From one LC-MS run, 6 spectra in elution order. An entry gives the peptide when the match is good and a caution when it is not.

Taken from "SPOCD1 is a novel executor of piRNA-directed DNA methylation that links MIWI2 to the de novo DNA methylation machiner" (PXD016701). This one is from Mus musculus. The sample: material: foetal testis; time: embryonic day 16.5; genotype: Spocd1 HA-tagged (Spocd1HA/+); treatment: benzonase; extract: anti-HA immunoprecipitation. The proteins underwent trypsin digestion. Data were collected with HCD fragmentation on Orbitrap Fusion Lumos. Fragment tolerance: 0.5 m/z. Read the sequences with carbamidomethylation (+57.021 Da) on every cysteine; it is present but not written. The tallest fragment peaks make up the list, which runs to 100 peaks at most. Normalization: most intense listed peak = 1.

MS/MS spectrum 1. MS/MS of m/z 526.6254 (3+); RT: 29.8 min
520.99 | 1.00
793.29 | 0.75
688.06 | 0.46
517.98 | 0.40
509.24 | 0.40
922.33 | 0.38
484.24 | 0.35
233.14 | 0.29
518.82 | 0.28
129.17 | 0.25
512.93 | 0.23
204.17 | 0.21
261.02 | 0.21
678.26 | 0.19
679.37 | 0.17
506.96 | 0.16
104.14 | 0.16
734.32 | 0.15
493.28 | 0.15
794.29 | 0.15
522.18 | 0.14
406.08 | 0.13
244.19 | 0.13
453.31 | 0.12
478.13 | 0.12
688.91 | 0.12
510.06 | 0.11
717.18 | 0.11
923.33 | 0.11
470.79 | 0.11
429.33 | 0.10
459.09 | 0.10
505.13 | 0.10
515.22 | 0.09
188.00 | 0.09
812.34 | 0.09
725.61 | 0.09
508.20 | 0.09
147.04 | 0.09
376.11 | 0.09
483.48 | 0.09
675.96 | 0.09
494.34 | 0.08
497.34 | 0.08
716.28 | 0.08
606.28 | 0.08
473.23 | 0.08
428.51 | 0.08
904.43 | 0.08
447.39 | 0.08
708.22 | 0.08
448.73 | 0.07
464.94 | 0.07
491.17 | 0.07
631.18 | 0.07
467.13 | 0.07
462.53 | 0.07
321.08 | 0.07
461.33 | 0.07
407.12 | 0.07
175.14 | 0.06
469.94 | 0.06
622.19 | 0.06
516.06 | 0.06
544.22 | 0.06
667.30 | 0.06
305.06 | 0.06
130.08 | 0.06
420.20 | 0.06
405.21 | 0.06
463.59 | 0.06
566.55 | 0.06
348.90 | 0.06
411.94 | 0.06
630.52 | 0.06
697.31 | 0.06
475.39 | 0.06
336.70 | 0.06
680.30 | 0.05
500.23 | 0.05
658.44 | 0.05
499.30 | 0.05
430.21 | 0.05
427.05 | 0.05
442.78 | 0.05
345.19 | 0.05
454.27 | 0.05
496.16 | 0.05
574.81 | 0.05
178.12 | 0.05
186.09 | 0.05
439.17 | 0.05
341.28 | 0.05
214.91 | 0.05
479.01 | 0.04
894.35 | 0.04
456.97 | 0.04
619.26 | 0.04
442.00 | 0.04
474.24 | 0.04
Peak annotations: -
Ranking: unassigned
Precursor neutral mass: 1576.854 Da

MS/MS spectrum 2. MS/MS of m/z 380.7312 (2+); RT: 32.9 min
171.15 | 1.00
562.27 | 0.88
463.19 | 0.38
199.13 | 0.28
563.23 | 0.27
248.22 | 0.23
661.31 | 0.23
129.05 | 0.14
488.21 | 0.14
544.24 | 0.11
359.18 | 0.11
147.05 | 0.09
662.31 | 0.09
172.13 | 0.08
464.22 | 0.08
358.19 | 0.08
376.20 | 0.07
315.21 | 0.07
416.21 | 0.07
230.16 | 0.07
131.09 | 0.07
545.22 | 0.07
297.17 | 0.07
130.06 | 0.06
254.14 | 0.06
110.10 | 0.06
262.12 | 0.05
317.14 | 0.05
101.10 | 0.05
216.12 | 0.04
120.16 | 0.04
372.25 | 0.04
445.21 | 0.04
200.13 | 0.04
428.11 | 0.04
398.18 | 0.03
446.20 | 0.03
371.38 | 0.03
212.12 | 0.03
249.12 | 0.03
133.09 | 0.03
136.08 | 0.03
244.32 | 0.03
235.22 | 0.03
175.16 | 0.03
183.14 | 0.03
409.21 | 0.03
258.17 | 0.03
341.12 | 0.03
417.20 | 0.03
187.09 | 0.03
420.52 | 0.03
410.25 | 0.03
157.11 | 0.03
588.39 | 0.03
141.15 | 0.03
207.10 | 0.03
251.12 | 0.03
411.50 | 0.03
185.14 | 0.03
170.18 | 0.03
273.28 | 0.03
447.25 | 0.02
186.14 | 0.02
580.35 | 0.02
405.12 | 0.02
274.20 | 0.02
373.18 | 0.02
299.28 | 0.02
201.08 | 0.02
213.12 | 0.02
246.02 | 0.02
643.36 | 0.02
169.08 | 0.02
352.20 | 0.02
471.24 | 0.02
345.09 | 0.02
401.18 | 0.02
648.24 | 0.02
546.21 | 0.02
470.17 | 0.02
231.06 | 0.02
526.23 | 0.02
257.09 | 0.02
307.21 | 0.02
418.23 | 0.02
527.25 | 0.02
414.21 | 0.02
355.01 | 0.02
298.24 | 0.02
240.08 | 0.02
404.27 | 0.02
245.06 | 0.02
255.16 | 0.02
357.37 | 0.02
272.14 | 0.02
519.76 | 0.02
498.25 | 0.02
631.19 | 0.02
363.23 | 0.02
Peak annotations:
- 147.05: y1 +K
- 248.22: y2 +T
- 376.20: y3 +Q
- 463.19: y4 +S
- 562.27: y5 +V
- 661.31: y6 +V
- 199.13: b2 +VV
- 129.05: y1-H2O
- 358.19: y3-H2O
- 359.18: y3-NH3
- 445.21: y4-H2O
- 544.24: y5-H2O
- 643.36: y6-H2O
- 171.15: a2
- 464.22: y4 isotope
- 563.23: y5 isotope
- 662.31: y6 isotope
Ranking:
1) VVVSQTK (highly likely, 95%)
Formula: C33H61N9O11; Calculated monoisotopic mass: 759.4491 Da; Intensity explained: 60%; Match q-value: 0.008; Precursor neutral mass: 759.448 Da

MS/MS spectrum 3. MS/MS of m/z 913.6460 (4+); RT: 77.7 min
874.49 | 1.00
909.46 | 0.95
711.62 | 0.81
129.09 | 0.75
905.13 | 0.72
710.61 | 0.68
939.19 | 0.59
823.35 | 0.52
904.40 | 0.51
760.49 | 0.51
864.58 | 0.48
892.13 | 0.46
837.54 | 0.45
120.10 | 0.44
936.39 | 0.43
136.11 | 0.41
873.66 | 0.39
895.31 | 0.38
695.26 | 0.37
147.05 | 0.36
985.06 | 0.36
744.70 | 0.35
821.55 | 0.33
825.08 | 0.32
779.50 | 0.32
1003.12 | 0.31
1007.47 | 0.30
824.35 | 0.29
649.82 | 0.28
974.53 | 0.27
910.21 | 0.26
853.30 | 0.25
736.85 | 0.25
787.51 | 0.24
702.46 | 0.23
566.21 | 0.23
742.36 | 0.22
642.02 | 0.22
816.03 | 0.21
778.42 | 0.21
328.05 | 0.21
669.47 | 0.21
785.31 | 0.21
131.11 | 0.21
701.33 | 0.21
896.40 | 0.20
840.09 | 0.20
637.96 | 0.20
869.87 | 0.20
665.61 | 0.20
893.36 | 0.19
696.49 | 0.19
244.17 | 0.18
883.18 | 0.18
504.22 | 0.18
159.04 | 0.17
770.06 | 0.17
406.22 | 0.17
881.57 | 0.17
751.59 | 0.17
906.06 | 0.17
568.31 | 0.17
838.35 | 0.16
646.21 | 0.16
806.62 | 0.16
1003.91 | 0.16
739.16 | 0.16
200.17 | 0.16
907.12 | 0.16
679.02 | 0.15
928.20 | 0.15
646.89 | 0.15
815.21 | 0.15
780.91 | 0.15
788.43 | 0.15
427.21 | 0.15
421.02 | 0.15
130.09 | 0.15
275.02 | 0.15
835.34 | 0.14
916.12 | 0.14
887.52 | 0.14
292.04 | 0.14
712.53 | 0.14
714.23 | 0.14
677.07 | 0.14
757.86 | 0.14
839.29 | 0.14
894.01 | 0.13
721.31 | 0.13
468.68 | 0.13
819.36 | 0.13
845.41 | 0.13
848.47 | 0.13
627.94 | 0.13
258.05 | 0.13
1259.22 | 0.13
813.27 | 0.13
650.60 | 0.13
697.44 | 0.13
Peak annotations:
- 147.05: y1 +K
- 275.02: y2 +Q
- 406.22: y3 +M
- 566.21: y4 +C
- 695.26: y5 +E
- 823.35: y6 +K
- 936.39: y7 +L
- 468.68: y7^2
- 1007.47: y8 +A
- 504.22: y8^2
- 757.86: y12^2
- 974.53: y16^2
- 1003.12: y17^2 +G
- 711.62: y18^3 +K
- 744.70: y19^3 +V
- 864.58: y22^3 +TEE
- 939.19: y24^3 +HS
- 985.06: y25^3 +H
- 159.04: b2 +SA
- 646.21: b11^2
- 760.49: b13^2 +EV
- 853.30: b15^2 +KG
- 1259.22: b22^2
- 129.09: y1-H2O
- 131.11: a2
- 909.46: precursor-H2O^4
- 120.10: immonium F
- 136.11: immonium Y
Ranking:
1) SAFSCFHHSTEEVKGSDCASEYQALKECMQK (almost certain, 99%)
Formula: C152H231N43O54S4; Calculated monoisotopic mass: 3650.5534 Da; Intensity explained: 39%; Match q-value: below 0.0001; Precursor neutral mass: 3650.555 Da

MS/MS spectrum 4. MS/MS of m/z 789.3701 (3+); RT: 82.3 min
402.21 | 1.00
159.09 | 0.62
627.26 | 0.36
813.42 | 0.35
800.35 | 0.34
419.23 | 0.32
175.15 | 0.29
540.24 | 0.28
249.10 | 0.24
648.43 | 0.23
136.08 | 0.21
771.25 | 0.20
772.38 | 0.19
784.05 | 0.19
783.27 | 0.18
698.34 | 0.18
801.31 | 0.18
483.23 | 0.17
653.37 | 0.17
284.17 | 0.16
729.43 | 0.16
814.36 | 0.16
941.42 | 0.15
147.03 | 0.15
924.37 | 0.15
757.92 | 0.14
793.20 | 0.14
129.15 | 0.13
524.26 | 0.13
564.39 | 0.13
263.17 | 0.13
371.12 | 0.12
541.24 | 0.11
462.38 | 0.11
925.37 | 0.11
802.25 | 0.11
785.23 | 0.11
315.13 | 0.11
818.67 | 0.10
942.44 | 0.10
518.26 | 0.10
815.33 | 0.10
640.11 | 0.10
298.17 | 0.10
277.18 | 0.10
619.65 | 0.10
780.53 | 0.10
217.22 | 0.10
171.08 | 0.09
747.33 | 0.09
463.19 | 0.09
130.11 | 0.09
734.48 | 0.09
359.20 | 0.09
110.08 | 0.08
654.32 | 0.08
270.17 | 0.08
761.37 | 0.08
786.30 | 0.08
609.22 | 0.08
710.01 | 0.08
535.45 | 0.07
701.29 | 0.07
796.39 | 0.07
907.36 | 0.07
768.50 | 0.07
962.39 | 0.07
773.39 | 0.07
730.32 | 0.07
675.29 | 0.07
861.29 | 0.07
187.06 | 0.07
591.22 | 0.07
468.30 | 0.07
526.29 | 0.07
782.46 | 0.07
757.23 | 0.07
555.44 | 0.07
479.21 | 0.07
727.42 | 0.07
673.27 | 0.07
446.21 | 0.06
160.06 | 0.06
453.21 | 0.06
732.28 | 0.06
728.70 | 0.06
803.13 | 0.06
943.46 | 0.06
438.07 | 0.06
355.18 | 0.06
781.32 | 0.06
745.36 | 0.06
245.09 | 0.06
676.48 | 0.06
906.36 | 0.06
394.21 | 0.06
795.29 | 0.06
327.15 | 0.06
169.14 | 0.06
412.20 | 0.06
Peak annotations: -
Ranking: not identified
Precursor neutral mass: 2365.088 Da

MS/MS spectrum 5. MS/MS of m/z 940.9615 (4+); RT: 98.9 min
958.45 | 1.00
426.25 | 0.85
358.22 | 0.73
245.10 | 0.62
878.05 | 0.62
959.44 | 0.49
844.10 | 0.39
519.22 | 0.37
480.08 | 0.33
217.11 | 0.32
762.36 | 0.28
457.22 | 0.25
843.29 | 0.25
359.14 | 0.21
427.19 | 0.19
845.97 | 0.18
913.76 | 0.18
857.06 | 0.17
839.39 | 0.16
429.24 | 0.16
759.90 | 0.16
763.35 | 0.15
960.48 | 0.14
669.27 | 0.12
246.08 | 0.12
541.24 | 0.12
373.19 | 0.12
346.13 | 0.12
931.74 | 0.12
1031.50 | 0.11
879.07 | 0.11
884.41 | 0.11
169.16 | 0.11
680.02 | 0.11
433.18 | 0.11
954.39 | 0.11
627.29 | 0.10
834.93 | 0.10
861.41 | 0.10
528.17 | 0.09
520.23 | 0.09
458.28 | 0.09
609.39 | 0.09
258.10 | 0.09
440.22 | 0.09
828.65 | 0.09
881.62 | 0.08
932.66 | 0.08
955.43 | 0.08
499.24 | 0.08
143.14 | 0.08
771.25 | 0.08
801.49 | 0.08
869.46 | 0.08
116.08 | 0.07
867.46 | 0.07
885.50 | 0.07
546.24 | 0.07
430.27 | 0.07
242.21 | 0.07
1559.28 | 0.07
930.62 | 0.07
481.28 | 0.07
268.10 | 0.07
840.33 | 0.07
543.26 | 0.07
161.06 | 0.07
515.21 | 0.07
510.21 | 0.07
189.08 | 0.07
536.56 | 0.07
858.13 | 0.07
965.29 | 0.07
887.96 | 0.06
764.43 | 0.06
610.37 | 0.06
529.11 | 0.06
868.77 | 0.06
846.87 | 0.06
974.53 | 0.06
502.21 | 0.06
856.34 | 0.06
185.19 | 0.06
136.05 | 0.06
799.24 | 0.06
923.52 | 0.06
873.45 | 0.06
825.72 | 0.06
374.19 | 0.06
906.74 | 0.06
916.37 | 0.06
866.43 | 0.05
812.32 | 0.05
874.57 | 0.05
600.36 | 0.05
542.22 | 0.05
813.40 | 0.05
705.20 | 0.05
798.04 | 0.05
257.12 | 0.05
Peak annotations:
- 519.22: y4
- 705.20: y6 +GE
- 762.36: y7 +G
- 861.41: y8 +V
- 958.45: y9 +P
- 480.08: y9^2
- 189.08: b2 +ST
- 433.18: b4 +PF
- 217.11: b4^2
- 546.24: b5 +I
- 916.37: b9
- 257.12: y2-H2O
- 502.21: y4-NH3
- 843.29: y8-H2O
- 268.10: b3-H2O
- 528.17: b5-H2O
- 627.29: b6-H2O
- 161.06: a2
- 258.10: a3 or y2-NH3
- 520.23: y4 isotope
- 763.35: y7 isotope
- 959.44: y9 isotope
Ranking:
1) STPFIVPSSPTEQGGRKDEPMDM(ox)SVIPVGGEPFQK (about even, 55%)
2) STPFIVPSSPTEQGGRKDEPM(ox)DMSVIPVGGEPFQK (less likely, 35%)
Precursor neutral mass: 3759.817 Da

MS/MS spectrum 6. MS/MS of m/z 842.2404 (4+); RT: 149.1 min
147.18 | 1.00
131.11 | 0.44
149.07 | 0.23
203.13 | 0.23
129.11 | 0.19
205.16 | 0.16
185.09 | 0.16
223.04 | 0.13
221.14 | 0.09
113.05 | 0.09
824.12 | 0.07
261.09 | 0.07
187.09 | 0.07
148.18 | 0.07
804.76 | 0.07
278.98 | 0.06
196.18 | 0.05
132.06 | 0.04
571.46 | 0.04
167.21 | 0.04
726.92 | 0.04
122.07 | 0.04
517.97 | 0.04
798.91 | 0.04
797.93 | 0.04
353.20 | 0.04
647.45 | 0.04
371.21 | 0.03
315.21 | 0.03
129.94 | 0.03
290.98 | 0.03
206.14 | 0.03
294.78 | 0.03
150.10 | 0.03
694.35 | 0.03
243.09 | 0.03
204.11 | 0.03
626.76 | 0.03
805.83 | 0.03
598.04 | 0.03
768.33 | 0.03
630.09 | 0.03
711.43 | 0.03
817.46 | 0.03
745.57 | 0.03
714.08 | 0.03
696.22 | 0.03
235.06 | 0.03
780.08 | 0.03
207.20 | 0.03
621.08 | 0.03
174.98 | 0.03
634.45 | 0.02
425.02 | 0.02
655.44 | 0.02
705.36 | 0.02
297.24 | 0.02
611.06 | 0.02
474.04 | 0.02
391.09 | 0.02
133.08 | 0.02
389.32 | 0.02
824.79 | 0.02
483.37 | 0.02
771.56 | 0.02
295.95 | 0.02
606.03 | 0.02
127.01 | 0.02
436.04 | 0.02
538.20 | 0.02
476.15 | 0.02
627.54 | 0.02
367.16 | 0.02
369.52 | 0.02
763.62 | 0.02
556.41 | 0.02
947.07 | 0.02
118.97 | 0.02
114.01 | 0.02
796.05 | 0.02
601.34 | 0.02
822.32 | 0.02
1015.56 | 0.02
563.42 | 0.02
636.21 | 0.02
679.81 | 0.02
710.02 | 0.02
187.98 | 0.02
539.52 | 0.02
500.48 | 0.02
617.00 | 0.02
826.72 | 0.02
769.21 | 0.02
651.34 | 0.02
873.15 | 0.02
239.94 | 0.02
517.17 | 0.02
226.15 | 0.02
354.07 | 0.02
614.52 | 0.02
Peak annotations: -
Ranking: no confident match
Precursor neutral mass: 3364.932 Da